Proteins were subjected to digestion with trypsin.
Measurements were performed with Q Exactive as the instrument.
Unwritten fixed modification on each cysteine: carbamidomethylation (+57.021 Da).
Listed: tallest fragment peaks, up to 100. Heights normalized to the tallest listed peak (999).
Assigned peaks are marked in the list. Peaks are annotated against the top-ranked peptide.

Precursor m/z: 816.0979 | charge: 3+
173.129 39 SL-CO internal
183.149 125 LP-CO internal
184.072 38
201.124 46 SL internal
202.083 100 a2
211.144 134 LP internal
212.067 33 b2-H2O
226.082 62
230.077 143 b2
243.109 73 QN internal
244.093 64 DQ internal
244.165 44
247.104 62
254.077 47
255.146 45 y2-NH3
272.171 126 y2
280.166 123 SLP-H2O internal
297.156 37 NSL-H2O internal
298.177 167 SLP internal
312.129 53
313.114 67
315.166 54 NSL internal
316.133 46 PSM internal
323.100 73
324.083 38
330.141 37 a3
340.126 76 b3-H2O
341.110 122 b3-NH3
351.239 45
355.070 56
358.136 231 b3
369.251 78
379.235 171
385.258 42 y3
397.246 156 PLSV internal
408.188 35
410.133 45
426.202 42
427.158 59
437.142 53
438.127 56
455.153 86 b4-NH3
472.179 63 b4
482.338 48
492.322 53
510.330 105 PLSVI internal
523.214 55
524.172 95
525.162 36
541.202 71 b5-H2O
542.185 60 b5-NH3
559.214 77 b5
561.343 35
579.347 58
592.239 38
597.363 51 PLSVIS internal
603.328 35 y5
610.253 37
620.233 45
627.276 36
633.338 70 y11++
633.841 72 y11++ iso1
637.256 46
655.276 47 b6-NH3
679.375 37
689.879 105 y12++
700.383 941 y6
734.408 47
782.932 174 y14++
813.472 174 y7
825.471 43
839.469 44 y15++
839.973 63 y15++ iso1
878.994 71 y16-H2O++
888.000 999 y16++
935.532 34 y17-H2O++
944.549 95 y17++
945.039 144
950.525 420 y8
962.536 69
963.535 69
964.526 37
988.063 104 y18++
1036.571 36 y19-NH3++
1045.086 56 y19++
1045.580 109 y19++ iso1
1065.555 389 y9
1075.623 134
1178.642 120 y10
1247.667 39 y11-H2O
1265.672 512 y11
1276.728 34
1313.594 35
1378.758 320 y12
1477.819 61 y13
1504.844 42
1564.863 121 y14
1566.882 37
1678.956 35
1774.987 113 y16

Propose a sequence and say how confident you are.
NDQNSLPLSVISIDHLPSMLPR (0.99)

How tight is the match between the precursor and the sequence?
theoretical_mz=816.0968; error=+1.3 ppm.

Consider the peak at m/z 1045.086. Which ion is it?
The ion at m/z 1045.086 is y19++, corresponding to the last 19 residues (NSLPLSVISIDHLPSMLPR), charge 2+.

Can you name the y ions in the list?
y2, y3, y5, y6, y7, y8, y9, y10, y11, y12, y13, y14, y15, y16, y17, y18 and y19.